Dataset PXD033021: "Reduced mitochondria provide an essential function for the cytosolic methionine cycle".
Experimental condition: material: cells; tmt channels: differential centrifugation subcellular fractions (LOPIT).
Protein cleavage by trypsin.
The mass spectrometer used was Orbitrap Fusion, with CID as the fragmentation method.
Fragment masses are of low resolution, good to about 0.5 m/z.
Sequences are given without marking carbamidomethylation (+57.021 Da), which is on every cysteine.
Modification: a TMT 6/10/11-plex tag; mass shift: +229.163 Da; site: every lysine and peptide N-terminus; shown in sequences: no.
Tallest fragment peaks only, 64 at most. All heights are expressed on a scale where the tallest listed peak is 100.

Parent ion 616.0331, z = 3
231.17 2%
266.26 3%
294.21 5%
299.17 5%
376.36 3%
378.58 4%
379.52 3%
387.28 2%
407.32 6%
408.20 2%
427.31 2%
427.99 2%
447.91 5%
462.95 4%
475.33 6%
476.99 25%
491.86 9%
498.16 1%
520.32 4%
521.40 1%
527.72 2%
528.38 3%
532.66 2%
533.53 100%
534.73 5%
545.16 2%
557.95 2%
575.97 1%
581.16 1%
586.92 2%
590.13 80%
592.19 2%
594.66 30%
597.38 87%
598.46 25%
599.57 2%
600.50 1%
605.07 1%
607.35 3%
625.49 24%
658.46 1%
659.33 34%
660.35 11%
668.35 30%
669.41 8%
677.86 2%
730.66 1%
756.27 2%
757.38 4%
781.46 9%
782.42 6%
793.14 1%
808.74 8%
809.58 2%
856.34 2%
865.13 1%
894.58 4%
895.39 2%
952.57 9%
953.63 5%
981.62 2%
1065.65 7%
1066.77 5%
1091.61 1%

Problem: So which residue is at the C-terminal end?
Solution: Aspartate (D)

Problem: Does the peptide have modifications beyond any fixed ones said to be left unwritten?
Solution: No, none to report.

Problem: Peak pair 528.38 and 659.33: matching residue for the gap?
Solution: The match is methionine (M): gap 130.95, residue mass 131.04.

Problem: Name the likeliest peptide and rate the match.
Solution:
1) QVAMPPVLLAPIRPD (99%)

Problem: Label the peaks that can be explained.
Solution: y2 +PD at 231.17; y5 +PIR at 597.38; y5^2 at 299.17; y6 +A at 668.35; y7 +L at 781.46; y8 +L at 894.58; y8^2 at 447.91; y11^2 +PPV at 594.66; b3 +QVA at 528.38; b4 +M at 659.33; b7 +PPV at 952.57; b7^2 at 476.99; b8 +L at 1065.65; b8^2 at 533.53; b9^2 +L at 590.13; b10^2 +A at 625.49; b13^2 +PIR at 808.74; y5 13C at 598.46; b4 13C at 660.35; y6 13C at 669.41; y7 13C at 782.42; y8 13C at 895.39; b7 13C at 953.63; b8 13C at 1066.77